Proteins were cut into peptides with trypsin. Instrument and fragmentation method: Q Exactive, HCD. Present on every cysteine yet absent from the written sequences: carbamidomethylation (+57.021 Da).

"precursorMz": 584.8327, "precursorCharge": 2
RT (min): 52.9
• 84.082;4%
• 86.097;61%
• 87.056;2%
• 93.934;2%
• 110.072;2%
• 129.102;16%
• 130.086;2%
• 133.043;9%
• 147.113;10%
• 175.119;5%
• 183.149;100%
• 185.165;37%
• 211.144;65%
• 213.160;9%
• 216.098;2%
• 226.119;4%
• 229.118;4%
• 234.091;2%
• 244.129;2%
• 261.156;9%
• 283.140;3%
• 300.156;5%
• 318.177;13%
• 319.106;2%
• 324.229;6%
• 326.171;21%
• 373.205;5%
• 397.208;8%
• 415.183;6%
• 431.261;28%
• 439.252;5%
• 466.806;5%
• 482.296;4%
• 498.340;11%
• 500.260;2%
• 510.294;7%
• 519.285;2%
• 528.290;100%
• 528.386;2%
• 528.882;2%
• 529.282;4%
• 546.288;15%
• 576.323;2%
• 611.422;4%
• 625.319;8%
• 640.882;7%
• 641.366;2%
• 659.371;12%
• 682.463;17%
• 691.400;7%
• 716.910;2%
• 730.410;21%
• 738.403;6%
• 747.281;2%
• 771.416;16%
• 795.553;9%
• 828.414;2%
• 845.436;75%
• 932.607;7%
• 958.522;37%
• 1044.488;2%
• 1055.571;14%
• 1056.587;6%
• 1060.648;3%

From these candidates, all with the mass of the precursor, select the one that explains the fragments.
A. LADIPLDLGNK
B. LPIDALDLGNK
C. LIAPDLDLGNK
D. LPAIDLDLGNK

B. The b and y ions that match come to 11 for A, 16 for B, 10 for C and 12 for D.

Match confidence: almost certain, 99%
Annotated peaks: 84.082 immonium K-17; 86.097 immonium L/I; 87.056 immonium N; 129.102 y1-18; 130.086 y1-17; 147.113 y1; 183.149 a2; 211.144 b2; 229.118 internal ID; 244.129 y2-17; 261.156 y2; 300.156 internal IDA; 318.177 y3; 324.229 b3; 326.171 internal PID; 397.208 internal PIDA; 415.183 internal DALD; 431.261 y4; 439.252 b4; 482.296 a5; 510.294 b5; 519.285 y10-18^2+; 528.290 y10^2+; 546.288 y5; 576.323 precursor-17^2+; 625.319 internal PIDALD; 641.366 y6-18; 659.371 y6; 730.410 y7; 738.403 b7; 828.414 y8-17; 845.436 y8; 958.522 y9; 1055.571 y10
Likely interfering peptide: VICTGYGAHIALPILR [z=3] - 175.119 y1; 213.160 b2; 498.340 y4; 611.422 y5; 682.463 y6; 932.607 y8